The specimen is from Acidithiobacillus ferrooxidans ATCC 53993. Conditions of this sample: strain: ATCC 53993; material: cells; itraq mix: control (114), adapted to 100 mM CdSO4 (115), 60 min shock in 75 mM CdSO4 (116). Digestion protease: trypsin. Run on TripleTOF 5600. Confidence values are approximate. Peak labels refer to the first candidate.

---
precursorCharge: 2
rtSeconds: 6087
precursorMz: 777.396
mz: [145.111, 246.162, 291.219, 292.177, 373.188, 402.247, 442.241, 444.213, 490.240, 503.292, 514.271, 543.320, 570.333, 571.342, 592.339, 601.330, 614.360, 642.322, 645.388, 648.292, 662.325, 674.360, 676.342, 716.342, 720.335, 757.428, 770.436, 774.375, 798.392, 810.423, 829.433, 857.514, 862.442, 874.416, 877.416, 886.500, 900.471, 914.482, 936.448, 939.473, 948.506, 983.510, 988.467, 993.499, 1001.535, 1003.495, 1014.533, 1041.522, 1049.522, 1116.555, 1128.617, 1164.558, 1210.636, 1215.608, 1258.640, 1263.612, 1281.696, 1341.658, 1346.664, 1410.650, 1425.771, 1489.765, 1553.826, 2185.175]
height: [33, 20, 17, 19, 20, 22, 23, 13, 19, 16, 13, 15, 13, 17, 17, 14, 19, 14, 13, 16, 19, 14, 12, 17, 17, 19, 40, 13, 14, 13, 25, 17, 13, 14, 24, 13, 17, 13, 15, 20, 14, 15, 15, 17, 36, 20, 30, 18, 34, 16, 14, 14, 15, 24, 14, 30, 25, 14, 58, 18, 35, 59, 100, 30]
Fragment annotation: 373.188 -> y4-NH3, 720.335 -> b5, 503.292 -> y5, 874.416 -> b7-CH4SO, 1258.640 -> b11-CH4SO, 1164.558 -> b9
Interpretation: [iTRAQ4plex]-AM[Oxidation]LEDM[Oxidation]AILTGGR [fairly confident, 90%]
Elemental formula: C61[13C]3H112N17[15N]O22S2
Matched intensity: 7%
Backbone bonds with an ion: 3 of 12
Protein match: Chaperonin GroEL (groEL, B5EN19)
Observed mass: 1552.777 Da